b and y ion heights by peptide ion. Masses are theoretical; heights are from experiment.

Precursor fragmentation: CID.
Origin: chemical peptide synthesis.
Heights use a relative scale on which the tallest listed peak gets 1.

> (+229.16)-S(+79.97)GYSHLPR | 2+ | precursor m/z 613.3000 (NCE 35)
175.119:0.21 [y1]
261.661:0.02 [y4^2]
272.172:0.83 [y2]
305.177:0.04 [y5^2]
385.256:0.35 [y3]
386.709:0.16 [y6^2]
397.169:0.34 [b1]
415.219:0.11 [y7^2]
421.176:0.08 [b5^2]
454.190:0.11 [b2]
477.718:0.24 [b6^2]
522.315:0.60 [y4]
526.244:0.26 [b7^2]
609.347:0.01 [y5]
617.253:0.05 [b3]
704.285:0.14 [b4]
772.410:0.19 [y6]
829.432:0.76 [y7]
841.344:0.45 [b5]
954.428:1.00 [b6]
1051.481:0.29 [b7]

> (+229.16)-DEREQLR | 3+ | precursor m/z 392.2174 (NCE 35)
175.119:0.04 [y1]
273.156:0.03 [y4^2]
288.203:0.02 [y2]
315.674:0.02 [b3^2]
345.197:0.69 [b1]
351.206:0.14 [y5^2]
380.195:0.02 [b4^2]
415.728:1.00 [y6^2]
416.262:0.61 [y3]
444.225:0.04 [b5^2]
474.240:0.03 [b2]
500.767:0.05 [b6^2]
545.304:0.03 [y4]

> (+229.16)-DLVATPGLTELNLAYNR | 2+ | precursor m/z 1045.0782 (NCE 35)
345.197:0.19 [b1]
452.225:0.01 [y3]
458.281:0.28 [b2]
523.262:0.04 [y4]
557.350:0.35 [b3]
628.387:0.39 [b4]
636.346:0.03 [y5]
729.434:0.47 [b5]
750.389:0.04 [y6]
863.473:0.10 [y7]
883.509:0.02 [b7]
992.516:0.05 [y8]
996.593:0.06 [b8]
1093.564:0.07 [y9]
1097.640:0.01 [b9]
1206.648:0.02 [y10]
1226.683:0.05 [b10]
1263.669:0.07 [y11]
1339.767:0.03 [b11]
1360.722:1.00 [y12]
1453.810:0.02 [b12]
1461.770:0.26 [y13]
1532.807:0.41 [y14]
1566.894:0.02 [b13]
1631.875:0.12 [y15]
1637.931:0.03 [b14]
1744.959:0.08 [y16]
1915.037:0.02 [b16]

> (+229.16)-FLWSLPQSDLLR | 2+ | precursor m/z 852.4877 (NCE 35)
288.203:0.01 [y2]
366.206:0.02 [y6^2]
377.239:0.49 [b1]
401.287:0.44 [y3]
490.323:0.60 [b2]
516.314:0.03 [y4]
603.346:0.05 [y5]
676.402:0.48 [b3]
731.405:0.03 [y6]
763.434:0.62 [b4]
828.457:1.00 [y7]
876.518:0.63 [b5]
941.541:0.26 [y8]
973.571:0.01 [b6]
1028.573:0.73 [y9]
1101.629:0.07 [b7]
1188.661:0.02 [b8]
1214.653:0.73 [y10]
1303.688:0.40 [b9]
1327.737:0.47 [y11]
1416.772:0.07 [b10]
1529.857:0.12 [b11]

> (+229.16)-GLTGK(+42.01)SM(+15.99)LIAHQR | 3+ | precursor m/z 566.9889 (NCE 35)
175.119:0.03 [y1]
220.622:0.09 [y3^2]
256.140:0.06 [y4^2]
287.192:0.02 [b1]
303.178:0.20 [y2]
312.682:0.09 [y5^2]
364.729:0.39 [b5^2]
369.224:0.09 [y6^2]
400.276:0.07 [b2]
408.245:0.13 [b6^2]
440.236:0.53 [y3]
442.742:0.07 [y7^2]
481.763:0.22 [b7^2]
486.258:0.20 [y8^2]
501.323:0.09 [b3]
511.274:1.00 [y4]
538.305:0.23 [b8^2]
558.345:0.11 [b4]
594.847:0.03 [b9^2]
599.822:0.01 [y10^2]
624.358:0.69 [y5]
630.365:0.06 [b10^2]
650.346:0.04 [y11^2]
698.895:0.24 [b11^2]
706.888:0.01 [y12^2]
728.450:0.51 [b5]
737.442:0.35 [y6]
762.924:0.16 [b12^2]
815.482:0.17 [b6]
884.477:0.07 [y7]
962.518:0.15 [b7]
971.509:0.10 [y8]
1075.602:0.10 [b8]
1188.686:0.03 [b9]
1259.723:0.03 [b10]

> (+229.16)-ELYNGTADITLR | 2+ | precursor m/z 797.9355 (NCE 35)
288.203:0.01 [y2]
344.703:0.01 [y6^2]
359.213:0.22 [b1]
389.251:0.05 [y3]
423.738:0.01 [y8^2]
472.297:0.22 [b2]
480.759:0.02 [y9^2]
502.335:0.86 [y4]
617.362:0.03 [y5]
618.833:0.01 [y11^2]
635.360:0.19 [b3]
688.399:0.02 [y6]
749.403:0.14 [b4]
806.425:0.06 [b5]
846.468:0.13 [y8]
907.472:0.05 [b6]
960.511:0.25 [y9]
978.509:0.08 [b7]
1093.536:1.00 [b8]
1123.574:0.22 [y10]
1206.620:0.10 [b9]
1236.658:0.21 [y11]
1307.668:0.07 [b10]
1420.752:0.07 [b11]

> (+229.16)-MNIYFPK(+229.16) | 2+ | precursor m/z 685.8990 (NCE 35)
361.211:0.11 [b1]
376.276:0.21 [y1]
473.328:1.00 [y2]
475.254:0.26 [b2]
588.338:0.34 [b3]
620.397:0.30 [y3]
751.401:0.40 [b4]
783.460:0.39 [y4]
896.544:0.08 [y5]
898.469:0.47 [b5]
995.522:0.03 [b6]
1010.587:0.19 [y6]

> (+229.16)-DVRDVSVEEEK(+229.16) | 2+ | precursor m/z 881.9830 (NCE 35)
345.197:0.01 [b1]
376.276:0.03 [y1]
505.318:0.03 [y2]
634.361:0.03 [y3]
709.888:1.00 [y10^2]
715.394:0.04 [b4]
763.404:0.02 [y4]
949.504:0.02 [y6]
1048.572:0.05 [y7]
1129.605:0.02 [b8]
1163.599:0.03 [y8]
1258.648:0.02 [b9]
1387.690:0.02 [b10]
1418.769:0.02 [y10]

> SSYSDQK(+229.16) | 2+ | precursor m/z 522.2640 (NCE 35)
175.071:0.06 [b2]
338.135:0.07 [b3]
353.700:0.02 [y4^2]
376.276:0.55 [y1]
425.167:0.13 [b4]
435.232:0.93 [y5^2]
478.748:0.19 [y6^2]
504.334:1.00 [y2]
540.194:0.21 [b5]
619.361:0.35 [y3]
668.252:0.20 [b6]
706.393:0.44 [y4]
869.457:0.08 [y5]

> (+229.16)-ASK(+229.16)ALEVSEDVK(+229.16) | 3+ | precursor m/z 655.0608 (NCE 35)
301.207:0.02 [b1]
373.252:0.05 [b3^2]
376.276:0.17 [y1]
388.239:0.01 [b2]
408.771:0.16 [b4^2]
465.313:0.21 [b5^2]
475.344:0.52 [y2]
529.834:1.00 [b6^2]
579.368:0.26 [b7^2]
590.371:0.15 [y3]
622.884:0.24 [b8^2]
687.406:0.18 [b9^2]
719.414:0.10 [y4]
744.919:0.64 [b10^2]
745.497:0.59 [b3]
788.472:0.05 [y10^2]
794.453:0.17 [b11^2]
806.446:0.28 [y5]
816.534:0.02 [b4]
831.988:0.07 [y11^2]
905.514:0.60 [y6]
929.618:0.02 [b5]
1034.557:0.06 [y7]
1058.661:0.03 [b6]
1147.641:0.03 [y8]
1157.729:0.02 [b7]
1218.678:0.02 [y9]
1488.831:0.02 [b10]